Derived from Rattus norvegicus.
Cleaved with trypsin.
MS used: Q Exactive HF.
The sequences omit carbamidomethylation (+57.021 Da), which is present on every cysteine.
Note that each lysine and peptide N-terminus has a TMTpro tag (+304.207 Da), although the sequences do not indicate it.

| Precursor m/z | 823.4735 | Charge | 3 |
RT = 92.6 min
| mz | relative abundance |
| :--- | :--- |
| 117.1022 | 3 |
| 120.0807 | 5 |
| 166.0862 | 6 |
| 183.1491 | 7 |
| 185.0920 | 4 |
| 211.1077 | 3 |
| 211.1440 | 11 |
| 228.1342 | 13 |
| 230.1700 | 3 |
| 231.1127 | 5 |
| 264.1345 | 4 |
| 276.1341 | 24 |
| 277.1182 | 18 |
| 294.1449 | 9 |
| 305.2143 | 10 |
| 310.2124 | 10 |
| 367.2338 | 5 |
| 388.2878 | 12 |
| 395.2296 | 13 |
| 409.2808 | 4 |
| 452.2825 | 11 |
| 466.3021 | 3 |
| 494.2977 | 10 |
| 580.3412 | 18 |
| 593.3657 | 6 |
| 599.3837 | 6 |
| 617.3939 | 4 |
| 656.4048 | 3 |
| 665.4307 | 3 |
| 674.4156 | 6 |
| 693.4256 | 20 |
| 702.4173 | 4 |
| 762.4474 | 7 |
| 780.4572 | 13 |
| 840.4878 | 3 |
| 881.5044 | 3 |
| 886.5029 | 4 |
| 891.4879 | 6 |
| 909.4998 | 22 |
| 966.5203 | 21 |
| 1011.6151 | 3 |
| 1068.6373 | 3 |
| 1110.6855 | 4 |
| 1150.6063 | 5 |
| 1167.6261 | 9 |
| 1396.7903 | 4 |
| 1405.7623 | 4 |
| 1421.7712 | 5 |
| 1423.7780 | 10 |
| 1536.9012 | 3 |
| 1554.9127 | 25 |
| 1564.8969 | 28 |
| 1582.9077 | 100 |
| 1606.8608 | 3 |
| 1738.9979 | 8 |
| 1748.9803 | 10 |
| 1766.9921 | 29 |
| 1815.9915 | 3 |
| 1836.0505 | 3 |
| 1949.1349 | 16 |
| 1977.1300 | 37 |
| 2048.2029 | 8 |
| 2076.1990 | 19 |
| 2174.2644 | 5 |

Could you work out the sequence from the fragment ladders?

Precursor at m/z 823.4735 and 3+, hence neutral mass 2467.399 Da.

y ladder from the C-terminus, baseline water + proton = 19.018:
y1 166.0862: +147.0684 = F
y2 294.1449: +128.0587 = Q
y? 702.4173: +408.2724 = a gap of unknown composition
y? 886.5029: +184.0856 = a gap (could be P + S, in either order)
Difference between MH+ and the last y ion: 1581.90 = a gap of unknown composition

b-ion series, N-terminus onward, starting at 1.007 (a proton):
b1 452.2825: +451.2752 = F with the terminal +304.21
b2 580.3412: +128.0587 = Q
b3 693.4256: +113.0844 = L/I
b4 780.4572: +87.0316 = S
b5 909.4998: +129.0426 = E
b6 966.5203: +57.0205 = G
b8 1150.6063: +184.0860 = a gap (could be P + S, in either order)
b9 1582.9077: +432.3014 = K(+304.21)
b11 1766.9921: +184.0844 = a gap (could be P + S, in either order)
b13 1977.1300: +210.1379 = a gap (could be L/I + P, in either order)
b14 2076.1990: +99.0690 = V
From the last b ion up to MH+ less water: 374.20 = a gap of unknown composition

Across the two ladders, b 2076.1990 to the complement of y 294.1449: 99.07 = V

Together the steps give FQLSEG<gap 184.0860>K<gap 184.0844><gap 210.1379>VVQF, with each open stretch written as its mass. Leu and Ile weigh the same, so both are written L.

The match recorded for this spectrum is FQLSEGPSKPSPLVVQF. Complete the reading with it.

184.0860 Da is PS, whose residues add up to 184.085.
184.0844 Da is PS, whose residues add up to 184.085.
210.1379 Da is PL, whose residues add up to 210.137.
Peptide mass: 2467.397 Da (calculated).

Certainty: near certain, 99%
Fragment assignments:
| m/z | ion |
|---|---|
| 166.09 | y1 |
| 294.14 | y2 |
| 702.42 | y6 |
| 886.50 | y8 |
| 452.28 | b1 |
| 580.34 | b2 |
| 693.43 | b3 |
| 780.46 | b4 |
| 909.50 | b5 |
| 966.52 | b6 |
| 1150.61 | b8 |
| 1582.91 | b9 |
| 840.49 | b10++ |
| 1766.99 | b11 |
| 1977.13 | b13 |
| 2076.20 | b14 |
| 276.13 | y2-H2O |
| 277.12 | y2-NH3 |
| 762.45 | b4-H2O |
| 891.49 | b5-H2O |
| 1564.90 | b9-H2O |
| 1748.98 | b11-H2O |
| 665.43 | a3 |
| 881.50 | a5 |
| 1554.91 | a9 |
| 1739.00 | a11 |
| 1949.13 | a13 |
| 2048.20 | a14 |
| 183.15 | int. PL-CO |
| 185.09 | int. PS |
| 211.14 | int. PL |
| 228.13 | int. VQ |
| 310.21 | int. PLV |
| 395.23 | int. PSPL |
| 409.28 | int. PLVV |
| 494.30 | int. PSPLV |
| 593.37 | int. PSPLVV |
| 599.38 | int. PSK-H2O |
| 617.39 | int. PSK |
| 674.42 | int. GPSK |
| 120.08 | imm F |
| 305.21 | whole tag |